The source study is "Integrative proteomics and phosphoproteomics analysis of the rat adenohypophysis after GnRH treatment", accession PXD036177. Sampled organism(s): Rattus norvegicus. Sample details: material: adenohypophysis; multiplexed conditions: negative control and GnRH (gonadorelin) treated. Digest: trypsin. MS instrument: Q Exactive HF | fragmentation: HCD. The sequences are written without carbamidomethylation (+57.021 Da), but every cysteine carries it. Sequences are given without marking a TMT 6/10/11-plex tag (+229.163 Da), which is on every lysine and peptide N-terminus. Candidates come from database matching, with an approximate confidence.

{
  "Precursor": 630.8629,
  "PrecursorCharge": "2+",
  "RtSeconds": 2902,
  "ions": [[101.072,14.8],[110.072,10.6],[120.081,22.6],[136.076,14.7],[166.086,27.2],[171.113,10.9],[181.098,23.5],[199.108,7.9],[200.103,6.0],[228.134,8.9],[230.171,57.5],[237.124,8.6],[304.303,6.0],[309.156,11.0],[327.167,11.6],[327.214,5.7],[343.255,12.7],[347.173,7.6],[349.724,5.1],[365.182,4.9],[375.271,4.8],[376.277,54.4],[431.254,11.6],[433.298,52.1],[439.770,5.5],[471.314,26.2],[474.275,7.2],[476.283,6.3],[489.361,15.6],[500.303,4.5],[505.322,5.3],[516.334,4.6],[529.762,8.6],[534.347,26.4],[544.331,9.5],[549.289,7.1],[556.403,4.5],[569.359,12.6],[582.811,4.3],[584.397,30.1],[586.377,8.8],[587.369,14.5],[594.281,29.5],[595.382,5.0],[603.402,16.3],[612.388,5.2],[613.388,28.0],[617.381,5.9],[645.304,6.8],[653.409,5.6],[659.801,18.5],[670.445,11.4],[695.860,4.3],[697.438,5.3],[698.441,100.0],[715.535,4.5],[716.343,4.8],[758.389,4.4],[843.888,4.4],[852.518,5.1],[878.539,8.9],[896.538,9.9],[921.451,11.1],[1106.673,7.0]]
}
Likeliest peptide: LQLNPTQAF
Probability correct: 99%
Mods: only the fixed ones
Theoretical neutral mass: 1259.7077 Da
Intensity explained: 41%
Bond coverage: 7 of 8
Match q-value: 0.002
Source protein: Microtubule-associated protein 1 light chain 3 alpha (Map1lc3a, Q6XVN8)
Neutral mass: 1259.711 Da
Specificity: one end was not made by the enzyme
Order not fixed by the main ion series: P5-T6
Explained peaks:
  166.09 y1
  237.12 y2
  365.18 y3
  343.26 b1
  471.31 b2
  584.40 b3
  698.44 b4
  896.54 b6
  347.17 y3-H2O
  878.54 b6-H2O
  556.40 a3
  670.45 a4
  309.16 internal PTQ-H2O
  327.17 internal PTQ
  101.07 imm Q
  120.08 imm F
  230.17 cleaved tag